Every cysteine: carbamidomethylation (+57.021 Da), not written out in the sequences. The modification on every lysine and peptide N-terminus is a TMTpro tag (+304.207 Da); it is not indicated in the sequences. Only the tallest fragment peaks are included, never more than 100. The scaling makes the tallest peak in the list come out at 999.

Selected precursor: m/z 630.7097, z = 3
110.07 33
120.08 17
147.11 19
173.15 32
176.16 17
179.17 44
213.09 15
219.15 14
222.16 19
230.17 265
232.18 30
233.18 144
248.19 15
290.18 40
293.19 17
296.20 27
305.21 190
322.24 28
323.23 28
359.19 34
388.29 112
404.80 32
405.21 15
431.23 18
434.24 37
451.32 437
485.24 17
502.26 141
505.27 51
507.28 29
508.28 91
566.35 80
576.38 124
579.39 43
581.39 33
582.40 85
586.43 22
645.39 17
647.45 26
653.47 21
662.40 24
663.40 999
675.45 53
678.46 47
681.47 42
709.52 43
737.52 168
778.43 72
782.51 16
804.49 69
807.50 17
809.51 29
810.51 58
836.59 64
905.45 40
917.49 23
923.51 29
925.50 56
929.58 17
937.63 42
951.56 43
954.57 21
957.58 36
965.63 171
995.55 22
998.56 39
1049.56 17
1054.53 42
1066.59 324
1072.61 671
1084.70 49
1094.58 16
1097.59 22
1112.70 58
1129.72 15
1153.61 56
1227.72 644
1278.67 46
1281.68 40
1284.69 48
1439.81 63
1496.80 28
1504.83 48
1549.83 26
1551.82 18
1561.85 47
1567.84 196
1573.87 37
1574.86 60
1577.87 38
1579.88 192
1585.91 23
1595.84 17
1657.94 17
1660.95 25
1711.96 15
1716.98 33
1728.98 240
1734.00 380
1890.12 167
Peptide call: KVEFDPDK - 99%
PTMs: only the fixed ones
Elemental formula: C68[13C]21H143N13[15N]6O24
Theoretical neutral mass: 1889.1080 Da
Intensity explained: 41%
Cleavages seen: 7 of 7
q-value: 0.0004
Taxon: Python bivittatus
Fragment ions:
immonium F: 120.08
tag ion: 305.21
y1: 451.32
y2: 566.35
y3-H2O: 645.39
y3: 663.40
a1: 709.52
b1: 737.52
y4: 778.43
b2: 836.59
y5: 925.50
a3: 937.63
b3: 965.63
y6: 1054.53
a4: 1084.70
b4: 1112.70
y7: 1153.61
b5: 1227.72
b7: 1439.81
prec: 1890.12

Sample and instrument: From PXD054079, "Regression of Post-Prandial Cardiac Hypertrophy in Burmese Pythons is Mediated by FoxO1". The sample was taken from Python bivittatus. Recorded for this sample: material: heart ventricle tissue; mixed: pooled feeding timepoints (TMT multiplex). Proteolytic enzyme: trypsin. Mass spectrometer: Q Exactive HF-X. These are deconvoluted peaks, so an ion of higher charge, the precursor included, can appear at its 1+ m/z.